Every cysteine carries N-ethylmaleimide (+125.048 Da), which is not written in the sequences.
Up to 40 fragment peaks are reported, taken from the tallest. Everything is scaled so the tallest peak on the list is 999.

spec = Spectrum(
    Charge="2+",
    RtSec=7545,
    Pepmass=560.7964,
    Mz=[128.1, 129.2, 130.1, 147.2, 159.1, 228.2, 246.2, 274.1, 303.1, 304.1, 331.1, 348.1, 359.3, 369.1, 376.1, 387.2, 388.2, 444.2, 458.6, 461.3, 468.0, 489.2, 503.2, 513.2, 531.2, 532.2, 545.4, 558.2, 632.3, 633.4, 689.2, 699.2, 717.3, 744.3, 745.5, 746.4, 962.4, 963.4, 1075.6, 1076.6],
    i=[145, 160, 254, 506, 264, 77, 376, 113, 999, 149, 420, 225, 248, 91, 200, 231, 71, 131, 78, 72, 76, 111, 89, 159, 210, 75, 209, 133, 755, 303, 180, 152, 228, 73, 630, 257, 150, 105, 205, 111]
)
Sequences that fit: {"CFLSWLVK": "99%"}
Elemental formula: C55H81N11O12S | Theoretical neutral mass: 1119.5787 Da | Precursor error: -0.4 ppm | Matched intensity: 54% | Bond coverage: 6 of 7 | Neutral mass: 1119.578 Da | Order not shown by the fragments: C1-F2
Annotation:
m/z 147.2: y1
m/z 246.2: y2
m/z 359.3: y3
m/z 545.4: y4
m/z 632.3: y5
m/z 745.5: y6
m/z 376.1: b2
m/z 489.2: b3
m/z 129.2: y1-H2O
m/z 130.1: y1-NH3
m/z 228.2: y2-H2O
m/z 558.2: b4-H2O
m/z 744.3: b5-H2O
m/z 348.1: a2
m/z 461.3: a3
m/z 159.1: imm(W)
m/z 633.4: y5 isotope
m/z 746.4: y6 isotope

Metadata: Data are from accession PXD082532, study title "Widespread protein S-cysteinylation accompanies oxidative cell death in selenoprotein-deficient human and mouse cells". Species in the dataset: Homo sapiens and Mus musculus. Sample details: extract: in-gel tryptic digest. Proteolytic enzyme: trypsin. The peptide ions were fragmented by HCD; the mass spectrometer was Orbitrap Fusion Lumos. Low-resolution MS/MS; allow 0.5 m/z on fragment masses.